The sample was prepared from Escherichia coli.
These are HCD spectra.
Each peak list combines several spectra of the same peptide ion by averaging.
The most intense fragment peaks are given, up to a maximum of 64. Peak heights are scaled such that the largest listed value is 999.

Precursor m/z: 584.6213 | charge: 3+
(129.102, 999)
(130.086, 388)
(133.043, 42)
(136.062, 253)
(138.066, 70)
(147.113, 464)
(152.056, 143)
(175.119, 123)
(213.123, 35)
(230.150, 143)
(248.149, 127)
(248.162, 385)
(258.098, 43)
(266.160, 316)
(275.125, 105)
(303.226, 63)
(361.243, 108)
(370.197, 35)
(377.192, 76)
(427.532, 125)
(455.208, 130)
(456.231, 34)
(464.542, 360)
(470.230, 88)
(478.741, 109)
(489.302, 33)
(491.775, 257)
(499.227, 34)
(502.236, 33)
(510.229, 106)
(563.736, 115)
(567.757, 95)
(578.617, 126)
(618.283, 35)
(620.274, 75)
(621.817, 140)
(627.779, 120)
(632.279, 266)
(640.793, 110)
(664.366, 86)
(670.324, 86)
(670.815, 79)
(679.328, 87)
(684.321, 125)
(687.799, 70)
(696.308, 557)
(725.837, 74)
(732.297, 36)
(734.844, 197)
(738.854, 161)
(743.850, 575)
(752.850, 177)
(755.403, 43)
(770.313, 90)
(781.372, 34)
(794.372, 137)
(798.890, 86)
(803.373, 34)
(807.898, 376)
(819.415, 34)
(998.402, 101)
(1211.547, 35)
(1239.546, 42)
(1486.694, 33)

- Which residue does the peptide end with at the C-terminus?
  The residue is lysine (K).

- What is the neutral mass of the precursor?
  M = (m/z − 1.00728) × 3 = 1750.842 Da.

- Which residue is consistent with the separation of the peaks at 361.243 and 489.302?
  The gap equals 128.059 and corresponds to glutamine (Q), which has a residue mass of 128.059.

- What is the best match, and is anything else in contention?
  HKEDMEARHEQLTK, 99%

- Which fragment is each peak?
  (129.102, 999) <y_1-H2O>
(130.086, 388) <y_1-NH3>
(133.043, 42) <?>
(136.062, 253) <?>
(138.066, 70) <?>
(147.113, 464) <y_1>
(152.056, 143) <?>
(175.119, 123) <?>
(213.123, 35) <?>
(230.150, 143) <y_2-H2O>
(248.149, 127) <b_2-H2O>
(248.162, 385) <y_2>
(258.098, 43) <?>
(266.160, 316) <b_2>
(275.125, 105) <?>
(303.226, 63) <?>
(361.243, 108) <y_3>
(370.197, 35) <?>
(377.192, 76) <b_3-H2O>
(427.532, 125) <?>
(455.208, 130) <?>
(456.231, 34) <?>
(464.542, 360) <?>
(470.230, 88) <?>
(478.741, 109) <?>
(489.302, 33) <y_4>
(491.775, 257) <y_8 2+>
(499.227, 34) <b_8 2+>
(502.236, 33) <?>
(510.229, 106) <b_4>
(563.736, 115) <?>
(567.757, 95) <b_9 2+>
(578.617, 126) <precursor-H2O 3+>
(618.283, 35) <?>
(620.274, 75) <?>
(621.817, 140) <y_10 2+>
(627.779, 120) <?>
(632.279, 266) <b_10 2+>
(640.793, 110) <?>
(664.366, 86) <?>
(670.324, 86) <y_11-H2O 2+>
(670.815, 79) <y_11-NH3 2+>
(679.328, 87) <y_11 2+>
(684.321, 125) <?>
(687.799, 70) <b_11-NH3 2+>
(696.308, 557) <b_11 2+>
(725.837, 74) <?>
(732.297, 36) <?>
(734.844, 197) <y_12-H2O 2+>
(738.854, 161) <?>
(743.850, 575) <y_12 2+>
(752.850, 177) <b_12 2+>
(755.403, 43) <y_6>
(770.313, 90) <b_6>
(781.372, 34) <?>
(794.372, 137) <b_13-H2O 2+>
(798.890, 86) <y_13-H2O 2+>
(803.373, 34) <b_13 2+>
(807.898, 376) <y_13 2+>
(819.415, 34) <?>
(998.402, 101) <?>
(1211.547, 35) <?>
(1239.546, 42) <?>
(1486.694, 33) <y_12>

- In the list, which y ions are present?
  y1, y2, y3, y4, y6, y8, y10, y11, y12 and y13.

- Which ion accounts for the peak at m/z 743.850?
  m/z 743.850 is assigned as y_12 2+, that is, the last 12 residues (EDMEARHEQLTK), charge 2+.

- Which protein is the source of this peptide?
  Uncharacterized protein YdcY (ydcY, P64455), residues 59 to 72.

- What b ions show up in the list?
  b2, b4, b6, b8, b9, b10, b11, b12 and b13.